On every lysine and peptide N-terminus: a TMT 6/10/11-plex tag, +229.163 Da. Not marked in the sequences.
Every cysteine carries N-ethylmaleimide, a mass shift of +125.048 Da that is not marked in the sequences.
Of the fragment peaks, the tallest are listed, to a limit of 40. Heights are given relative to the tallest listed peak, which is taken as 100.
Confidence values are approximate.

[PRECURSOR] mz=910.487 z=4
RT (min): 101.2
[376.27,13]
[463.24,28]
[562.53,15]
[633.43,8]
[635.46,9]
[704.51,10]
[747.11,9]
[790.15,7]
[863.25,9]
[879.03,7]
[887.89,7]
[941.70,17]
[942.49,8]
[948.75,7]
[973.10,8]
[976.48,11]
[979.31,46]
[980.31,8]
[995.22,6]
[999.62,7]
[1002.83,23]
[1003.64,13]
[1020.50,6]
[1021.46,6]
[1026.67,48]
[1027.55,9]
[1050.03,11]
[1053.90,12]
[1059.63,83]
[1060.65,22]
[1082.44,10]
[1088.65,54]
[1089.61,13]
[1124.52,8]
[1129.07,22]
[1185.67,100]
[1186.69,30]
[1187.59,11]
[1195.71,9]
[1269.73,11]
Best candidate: EVESVTPEHCIFASNTSALPINQIAAVSK 0.90
Molecular formula: C155[13C]8H262N38[15N]2O51S; Intensity explained: 49%; Backbone bonds with an ion: 11 of 28; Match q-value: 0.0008; From protein: Trifunctional enzyme subunit alpha, mitochondrial (Hadha, Q8BMS1); Protein positions: 461-489; Organism: Mus musculus; Neutral mass: 3637.919 Da
What each peak is:
| m/z | ion |
|---|---|
| 376.27 | y1 +K |
| 463.24 | y2 +S |
| 562.53 | y3 +V |
| 633.43 | y4 +A |
| 704.51 | y5 +A |
| 1059.63 | y8 +NQI |
| 1269.73 | y10 +PI |
| 635.46 | y10(2+) |
| 790.15 | b11(2+) |
| 999.62 | b15(2+) |
| 1050.03 | b16(2+) +T |
| 1129.07 | b18(2+) +SA |
| 1185.67 | b19(2+) +L |
| 948.75 | y17-18(2+) |
| 1082.44 | b8-18 |
| 1060.65 | y8 isotope |

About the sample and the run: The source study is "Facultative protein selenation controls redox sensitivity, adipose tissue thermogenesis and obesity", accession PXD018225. Derived from Mus musculus. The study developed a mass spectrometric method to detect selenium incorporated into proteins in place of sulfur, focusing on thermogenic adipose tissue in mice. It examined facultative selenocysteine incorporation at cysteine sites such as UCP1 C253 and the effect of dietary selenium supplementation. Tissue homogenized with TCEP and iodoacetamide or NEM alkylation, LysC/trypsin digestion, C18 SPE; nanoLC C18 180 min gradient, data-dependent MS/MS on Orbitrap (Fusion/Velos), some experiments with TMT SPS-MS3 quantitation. The digest was prepared with trypsin. The instrument was LTQ Orbitrap Velos, and the fragmentation method was CID. Fragment m/z values are accurate only to about 0.5.